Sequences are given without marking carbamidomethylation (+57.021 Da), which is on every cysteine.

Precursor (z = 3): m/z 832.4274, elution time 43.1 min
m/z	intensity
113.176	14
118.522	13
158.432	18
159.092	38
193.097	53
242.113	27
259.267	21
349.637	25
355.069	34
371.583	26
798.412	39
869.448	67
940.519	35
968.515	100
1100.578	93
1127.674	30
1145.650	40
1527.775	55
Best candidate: RIVNGEEAVPGSWPWQVSLQDK
Confidence in the match: possible
Fragment ions:
113.176	14	?
118.522	13	?
158.432	18	?
159.092	38	immonium W
193.097	53	?
242.113	27	int PGS
259.267	21	?
349.637	25	?
355.069	34	?
371.583	26	?
798.412	39	b7
869.448	67	b8
940.519	35	a9
968.515	100	b9
1100.578	93	y9
1127.674	30	?
1145.650	40	?
1527.775	55	y13

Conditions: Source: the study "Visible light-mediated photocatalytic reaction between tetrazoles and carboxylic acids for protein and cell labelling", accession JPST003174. Cleavage enzyme: trypsin. The spectra were recorded with HCD fragmentation.